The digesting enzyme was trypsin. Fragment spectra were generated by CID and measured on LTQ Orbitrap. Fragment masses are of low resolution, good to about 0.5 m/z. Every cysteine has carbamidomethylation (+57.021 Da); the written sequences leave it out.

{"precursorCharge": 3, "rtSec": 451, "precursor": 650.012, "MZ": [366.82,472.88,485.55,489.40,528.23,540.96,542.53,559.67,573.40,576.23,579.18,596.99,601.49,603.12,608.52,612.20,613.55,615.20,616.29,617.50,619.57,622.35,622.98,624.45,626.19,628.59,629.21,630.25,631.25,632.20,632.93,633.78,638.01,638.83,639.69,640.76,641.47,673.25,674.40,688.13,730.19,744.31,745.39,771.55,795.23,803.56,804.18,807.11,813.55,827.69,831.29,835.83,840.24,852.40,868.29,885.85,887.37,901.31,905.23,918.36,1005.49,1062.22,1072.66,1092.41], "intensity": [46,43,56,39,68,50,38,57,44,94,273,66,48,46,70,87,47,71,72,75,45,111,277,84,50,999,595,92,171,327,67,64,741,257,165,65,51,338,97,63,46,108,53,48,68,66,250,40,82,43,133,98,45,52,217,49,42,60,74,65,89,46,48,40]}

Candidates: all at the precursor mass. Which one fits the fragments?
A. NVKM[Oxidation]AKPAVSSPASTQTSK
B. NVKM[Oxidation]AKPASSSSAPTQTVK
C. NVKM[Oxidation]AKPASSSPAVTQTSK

(B)

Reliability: 99%
Peak identities:
m/z 576.23: y5
m/z 579.18: y17^3
m/z 612.20: y18^3
m/z 629.21: b13-H2O^2
m/z 631.25: y13^2
m/z 638.01: b13^2
m/z 673.25: y6
m/z 674.40: y6 M+1
m/z 744.31: y7
m/z 745.39: y7 M+1
m/z 804.18: y16^2
m/z 831.29: y8
m/z 868.29: y17^2
m/z 918.36: y9
m/z 1005.49: y10
m/z 1092.41: y11